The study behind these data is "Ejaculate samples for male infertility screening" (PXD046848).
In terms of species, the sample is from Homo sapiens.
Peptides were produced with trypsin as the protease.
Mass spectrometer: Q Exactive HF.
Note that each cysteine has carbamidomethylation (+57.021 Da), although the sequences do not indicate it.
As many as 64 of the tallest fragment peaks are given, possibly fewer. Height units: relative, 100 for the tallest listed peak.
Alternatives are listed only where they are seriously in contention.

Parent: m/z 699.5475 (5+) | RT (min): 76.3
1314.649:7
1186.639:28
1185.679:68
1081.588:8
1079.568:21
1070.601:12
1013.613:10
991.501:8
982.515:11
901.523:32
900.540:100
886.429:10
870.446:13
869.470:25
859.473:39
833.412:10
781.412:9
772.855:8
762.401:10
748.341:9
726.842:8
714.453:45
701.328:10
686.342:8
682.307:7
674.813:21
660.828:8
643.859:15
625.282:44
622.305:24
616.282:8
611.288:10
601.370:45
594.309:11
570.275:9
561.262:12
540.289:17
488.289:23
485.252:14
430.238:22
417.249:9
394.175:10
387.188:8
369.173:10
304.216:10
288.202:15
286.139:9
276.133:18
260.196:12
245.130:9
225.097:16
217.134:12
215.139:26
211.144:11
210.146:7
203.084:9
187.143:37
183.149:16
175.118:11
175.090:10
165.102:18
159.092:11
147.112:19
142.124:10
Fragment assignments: {"147.112": "y1 +K", "260.196": "y2 +L", "187.143": "y3++ +L", "982.515": "y8", "1079.568": "y9 +P", "540.289": "y9++", "886.429": "y15++", "225.097": "b2 +HS", "485.252": "b4 +LF", "622.305": "b5 +H", "561.262": "b10++", "625.282": "b11++ +Q", "674.813": "b12++ +V", "748.341": "b13++ +F", "991.501": "y17-NH3++", "1314.649": "y23-H2O++", "616.282": "b11-H2O++", "594.309": "a5"}
Peptide candidates:
1. HSLFHPEDTGQVFQVSHSFPHPLYDMSLLK (0.90)
Elemental formula: C161H233N41O45S
Calculated monoisotopic mass: 3492.6925 Da
Mass error: +2.5 ppm
Matched intensity: 27%
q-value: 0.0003
From protein: Prostate-specific antigen (KLK3, P07288)
Organism: Homo sapiens
Order taken from the database: H1-S2, L3-F4, P6-G10, Q14-V15, S16-H21, L23-S27